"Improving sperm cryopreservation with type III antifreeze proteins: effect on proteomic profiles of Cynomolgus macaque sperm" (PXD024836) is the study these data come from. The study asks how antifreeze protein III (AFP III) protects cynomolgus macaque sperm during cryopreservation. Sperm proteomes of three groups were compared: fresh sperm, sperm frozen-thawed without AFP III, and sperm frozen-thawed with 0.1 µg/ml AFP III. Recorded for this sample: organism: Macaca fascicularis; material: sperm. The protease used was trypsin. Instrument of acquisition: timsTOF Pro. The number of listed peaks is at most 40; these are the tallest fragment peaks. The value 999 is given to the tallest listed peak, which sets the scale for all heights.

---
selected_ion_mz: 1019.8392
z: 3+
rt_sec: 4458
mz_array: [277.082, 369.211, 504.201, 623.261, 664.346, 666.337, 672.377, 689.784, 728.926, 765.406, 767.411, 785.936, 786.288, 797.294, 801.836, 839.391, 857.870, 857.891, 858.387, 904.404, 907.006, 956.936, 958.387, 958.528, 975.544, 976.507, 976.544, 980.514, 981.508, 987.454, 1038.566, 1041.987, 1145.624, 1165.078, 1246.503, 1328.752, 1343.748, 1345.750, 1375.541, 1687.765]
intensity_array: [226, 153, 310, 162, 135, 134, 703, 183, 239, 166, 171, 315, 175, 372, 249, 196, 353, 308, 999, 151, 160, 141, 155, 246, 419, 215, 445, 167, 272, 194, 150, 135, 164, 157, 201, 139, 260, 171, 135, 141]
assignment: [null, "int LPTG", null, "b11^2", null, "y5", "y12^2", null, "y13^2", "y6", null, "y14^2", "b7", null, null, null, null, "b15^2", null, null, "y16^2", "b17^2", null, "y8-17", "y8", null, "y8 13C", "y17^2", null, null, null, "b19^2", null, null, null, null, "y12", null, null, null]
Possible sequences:
1. HLEGM[Oxidation]SDQAIM[Oxidation]ELNLPTGIPIVYELNK, 0.90
Precursor error: -7.9 ppm
Matched intensity: 44%
Backbone bonds with an ion: 10 of 26
Neutral mass: 3056.496 Da
Stretches of unproven order: H1-D7, Q8-I10, E12-L13, P16-T17, G18-I19, P20-I21, Y23-K27